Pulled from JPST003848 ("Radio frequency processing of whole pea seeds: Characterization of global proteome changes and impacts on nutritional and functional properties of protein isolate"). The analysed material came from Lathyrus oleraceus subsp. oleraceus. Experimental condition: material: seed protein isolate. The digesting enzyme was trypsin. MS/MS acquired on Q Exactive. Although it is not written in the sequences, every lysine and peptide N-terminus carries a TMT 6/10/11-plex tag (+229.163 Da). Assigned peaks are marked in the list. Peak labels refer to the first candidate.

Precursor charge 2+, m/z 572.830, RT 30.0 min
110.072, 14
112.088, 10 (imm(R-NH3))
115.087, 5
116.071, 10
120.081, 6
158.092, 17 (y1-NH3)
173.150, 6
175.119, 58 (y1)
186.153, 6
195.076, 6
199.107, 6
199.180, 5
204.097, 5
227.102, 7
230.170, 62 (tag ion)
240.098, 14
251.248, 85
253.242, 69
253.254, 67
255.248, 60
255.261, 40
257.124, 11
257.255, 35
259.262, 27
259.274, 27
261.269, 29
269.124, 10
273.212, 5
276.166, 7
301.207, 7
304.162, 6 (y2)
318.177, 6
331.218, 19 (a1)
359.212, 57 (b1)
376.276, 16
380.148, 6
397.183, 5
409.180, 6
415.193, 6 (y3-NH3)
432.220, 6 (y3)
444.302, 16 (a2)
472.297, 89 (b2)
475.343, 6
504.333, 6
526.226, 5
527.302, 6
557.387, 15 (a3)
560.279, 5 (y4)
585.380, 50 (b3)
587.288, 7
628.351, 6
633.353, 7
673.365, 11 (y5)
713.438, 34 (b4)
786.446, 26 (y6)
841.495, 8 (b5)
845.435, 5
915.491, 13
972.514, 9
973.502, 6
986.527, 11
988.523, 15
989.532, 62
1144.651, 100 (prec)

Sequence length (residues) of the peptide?
The peptide has 7 residues.

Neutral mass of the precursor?
Computed: 1143.645 Da. Method: (m/z − 1.00728) × 2.

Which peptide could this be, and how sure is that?
ELIQQER - very strong

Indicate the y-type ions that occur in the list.
y1, y2, y3, y4, y5 and y6.

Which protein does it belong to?
AAA+ ATPase domain-containing protein (KIW84_070795, A0A9D4VH48, Pisum sativum), residues 772 to 778; it is shared, with other genes numbering 1.

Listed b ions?
b1, b2, b3, b4 and b5.

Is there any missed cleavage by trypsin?
No site was missed.